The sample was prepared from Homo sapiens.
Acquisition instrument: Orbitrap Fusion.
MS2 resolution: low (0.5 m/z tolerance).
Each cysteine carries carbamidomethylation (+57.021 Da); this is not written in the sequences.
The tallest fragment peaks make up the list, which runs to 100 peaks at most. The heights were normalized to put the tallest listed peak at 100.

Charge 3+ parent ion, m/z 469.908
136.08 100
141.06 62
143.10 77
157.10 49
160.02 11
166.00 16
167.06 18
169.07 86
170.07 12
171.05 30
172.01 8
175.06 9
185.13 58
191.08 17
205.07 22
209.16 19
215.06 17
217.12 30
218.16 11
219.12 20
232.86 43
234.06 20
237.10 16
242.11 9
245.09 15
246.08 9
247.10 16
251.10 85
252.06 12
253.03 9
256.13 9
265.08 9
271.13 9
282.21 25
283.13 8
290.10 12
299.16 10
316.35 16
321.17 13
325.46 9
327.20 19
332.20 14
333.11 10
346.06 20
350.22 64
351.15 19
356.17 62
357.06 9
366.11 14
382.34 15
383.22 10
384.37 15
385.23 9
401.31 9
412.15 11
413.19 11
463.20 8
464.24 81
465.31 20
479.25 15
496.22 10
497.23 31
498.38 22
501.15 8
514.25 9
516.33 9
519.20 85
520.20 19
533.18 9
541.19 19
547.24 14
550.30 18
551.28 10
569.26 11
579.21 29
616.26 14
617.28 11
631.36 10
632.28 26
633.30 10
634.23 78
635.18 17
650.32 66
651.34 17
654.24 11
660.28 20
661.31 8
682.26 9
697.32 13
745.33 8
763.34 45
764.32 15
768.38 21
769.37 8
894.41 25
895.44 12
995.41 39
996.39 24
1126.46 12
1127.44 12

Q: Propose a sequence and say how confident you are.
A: PAIMTMLADHAAR(+10.01) - near certain, 99%

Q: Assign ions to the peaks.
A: 141.06 -> a2, 167.06 -> y1-H2O, 169.07 -> b2, 185.13 -> y1, 232.86 -> y4 2+, 256.13 -> y2, 282.21 -> b3, 327.20 -> y3, 382.34 -> y7 2+, 464.24 -> y4, 465.31 -> y4 iso1, 496.22 -> b5-H2O, 514.25 -> b5, 541.19 -> b10 2+, 579.21 -> y5, 650.32 -> y6, 651.34 -> y6 iso1, 763.34 -> y7, 764.32 -> y7 iso1, 894.41 -> y8, 895.44 -> y8 iso1, 995.41 -> y9, 996.39 -> y9 iso1, 1126.46 -> y10

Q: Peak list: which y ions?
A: y1, y2, y3, y4, y5, y6, y7, y8, y9 and y10.

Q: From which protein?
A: Exportin-1 (XPO1, O14980), residues 2 to 14.

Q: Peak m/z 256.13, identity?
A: m/z 256.13 is due to y2, that is, the last 2 residues (AR), charge 1+.